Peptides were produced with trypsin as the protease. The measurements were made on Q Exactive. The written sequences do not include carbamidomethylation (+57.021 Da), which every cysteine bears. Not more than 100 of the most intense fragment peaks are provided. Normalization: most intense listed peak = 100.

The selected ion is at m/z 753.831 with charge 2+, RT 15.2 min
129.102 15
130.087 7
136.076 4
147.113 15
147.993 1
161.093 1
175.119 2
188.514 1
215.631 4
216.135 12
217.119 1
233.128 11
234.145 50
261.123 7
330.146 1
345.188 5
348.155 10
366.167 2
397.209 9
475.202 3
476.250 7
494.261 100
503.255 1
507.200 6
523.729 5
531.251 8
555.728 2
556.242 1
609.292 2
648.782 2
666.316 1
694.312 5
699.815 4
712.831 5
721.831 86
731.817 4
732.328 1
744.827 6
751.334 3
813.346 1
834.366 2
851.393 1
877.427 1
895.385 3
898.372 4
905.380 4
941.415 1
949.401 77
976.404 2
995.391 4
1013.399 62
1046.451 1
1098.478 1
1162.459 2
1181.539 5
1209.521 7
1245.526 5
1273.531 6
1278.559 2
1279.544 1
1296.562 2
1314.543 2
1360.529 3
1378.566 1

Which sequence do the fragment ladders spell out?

Taking the precursor at m/z 753.831 with its charge of 2+, we get a neutral mass of 1505.647 Da.

y series, read from the C-terminus, beginning at water plus a proton (19.018):
y1 147.113: +128.095 = K
y2 234.145: +87.032 = S
y3 397.209: +163.064 = Y
y4 494.261: +97.052 = P
y5 609.292: +115.031 = D
y7 813.346: +204.054 = a gap that could be G + M(+15.99)
y8 976.404: +163.058 = Y
y10 1162.459: +186.055 = a gap that could be A + D, or E + G
Whole peptide (MH+) minus the last y ion: 344.20 = unidentified residues

b series, N-terminal end first, starting from the mass of a proton (1.007):
b(n) 345.188: +344.181 = unidentified residues
b(n) 531.251: +186.063 = a gap that could be W, or A + D, or E + G
b(n) 694.312: +163.061 = Y
b(n) 751.334: +57.022 = G
b(n) 898.372: +147.038 = M(+15.99)
b(n) 1013.399: +115.027 = D
b(n) 1273.531: +260.132 = a gap that could be L/I + M(+15.99), or P + Y
Going from the last b ion to the whole peptide (MH+ minus water): 215.11 = a gap that could be K + S

Combined: [gap 344.181][gap 186.063]YGM[+15.9949]DPYSK. These steps give only the mass of each gap.

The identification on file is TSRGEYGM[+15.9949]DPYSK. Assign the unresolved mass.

Gap 344.181 -> TSR (344.181)
Gap 186.063 -> GE (186.064)
Whole peptide: calculated 1505.646 Da, measured 1505.647.

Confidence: firm, 99%
Assigned peaks: 129.10: y1-H2O, 130.09: y1-NH3, 136.08: imm Y, 147.11: y1, 161.09: a2, 216.14: y2-H2O, 217.12: y2-NH3, 233.13: int(PY-CO), 234.15: y2, 261.12: int(PY), 330.15: int(PYS-H2O), 345.19: b3, 348.16: int(PYS), 397.21: y3, 476.25: y4-H2O, 494.26: y4, 503.26: a5, 507.20: b9^2+, 531.25: b5, 555.73: b10^2+, 609.29: y5, 666.32: a6, 694.31: b6, 721.83: prec-CH4SO^2+, 744.83: prec-H2O^2+, 751.33: b7, 813.35: y7, 898.37: b8, 949.40: b9-CH4SO, 976.40: y8, 995.39: b9-H2O, 1013.40: b9, 1046.45: b10-CH4SO, 1098.48: y10-CH4SO, 1162.46: y10, 1209.52: b11-CH4SO, 1245.53: a11, 1273.53: b11, 1360.53: b12